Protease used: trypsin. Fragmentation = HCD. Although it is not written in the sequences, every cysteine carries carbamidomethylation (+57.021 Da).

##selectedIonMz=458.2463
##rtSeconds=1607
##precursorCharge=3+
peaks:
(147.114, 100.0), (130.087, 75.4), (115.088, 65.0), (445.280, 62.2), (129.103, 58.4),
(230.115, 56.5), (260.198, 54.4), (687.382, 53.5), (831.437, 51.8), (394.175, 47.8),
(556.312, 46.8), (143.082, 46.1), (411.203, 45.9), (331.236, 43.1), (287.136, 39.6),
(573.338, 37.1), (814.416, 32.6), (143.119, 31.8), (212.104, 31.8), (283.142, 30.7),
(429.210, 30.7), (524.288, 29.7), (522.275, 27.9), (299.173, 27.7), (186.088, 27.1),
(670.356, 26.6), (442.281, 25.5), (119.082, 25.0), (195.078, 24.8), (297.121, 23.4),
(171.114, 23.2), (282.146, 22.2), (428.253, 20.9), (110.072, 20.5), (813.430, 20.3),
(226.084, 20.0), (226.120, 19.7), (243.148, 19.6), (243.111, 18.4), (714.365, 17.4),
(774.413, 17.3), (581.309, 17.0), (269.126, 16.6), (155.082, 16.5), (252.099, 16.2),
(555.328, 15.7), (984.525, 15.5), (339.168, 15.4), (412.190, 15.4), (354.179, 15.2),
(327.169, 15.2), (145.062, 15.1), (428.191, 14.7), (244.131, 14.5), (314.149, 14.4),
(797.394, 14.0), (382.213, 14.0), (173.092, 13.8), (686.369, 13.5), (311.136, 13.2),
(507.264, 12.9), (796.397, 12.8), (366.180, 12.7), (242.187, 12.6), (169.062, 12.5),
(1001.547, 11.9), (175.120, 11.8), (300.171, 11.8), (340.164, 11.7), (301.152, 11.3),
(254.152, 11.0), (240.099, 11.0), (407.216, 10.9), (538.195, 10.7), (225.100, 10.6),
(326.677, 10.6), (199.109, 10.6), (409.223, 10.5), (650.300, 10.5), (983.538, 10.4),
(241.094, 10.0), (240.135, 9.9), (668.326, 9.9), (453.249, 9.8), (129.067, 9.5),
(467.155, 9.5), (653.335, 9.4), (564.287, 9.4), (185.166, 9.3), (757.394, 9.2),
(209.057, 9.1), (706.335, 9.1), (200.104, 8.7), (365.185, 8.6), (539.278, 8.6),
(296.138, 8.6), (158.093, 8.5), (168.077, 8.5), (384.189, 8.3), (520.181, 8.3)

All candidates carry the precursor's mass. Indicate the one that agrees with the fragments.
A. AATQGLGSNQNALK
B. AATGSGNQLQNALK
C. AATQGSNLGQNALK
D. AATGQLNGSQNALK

A, that is, AATQGLGSNQNALK.

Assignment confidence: confident, 99%
What each peak is: 115.09: a2 | 129.10: y1-18 | 130.09: y1-17 | 143.08: b2 | 143.12: internal GL-28 | 145.06: internal GS | 147.11: y1 | 155.08: internal AT-18 | 158.09: internal QG-28 | 171.11: internal GL | 173.09: internal AT | 186.09: internal QG | 212.10: internal TQ-18 | 226.12: b3-18 | 230.12: internal TQ | 242.19: y2-18 | 243.11: internal NQ | 244.13: b3 | 260.20: y2 | 269.13: internal TQG-18 | 283.14: internal ATQ-18 | 287.14: internal TQG | 299.17: internal QGL | 301.15: internal ATQ | 314.15: internal QNA | 331.24: y3 | 354.18: b4-18 | 407.22: y8-18^2 | 411.20: b5-18 | 412.19: b5-17 | 428.19: internal NQNA | 428.25: y4-17 | 429.21: b5 | 445.28: y4 | 524.29: b6-18 | 556.31: y5-17 | 573.34: y5 | 581.31: b7-18 | 670.36: y6-17 | 687.38: y6 | 757.39: y7-17 | 774.41: y7 | 813.43: y8-18 | 814.42: y8-17 | 831.44: y8 | 983.54: y10-18 | 984.53: y10-17 | 1001.55: y10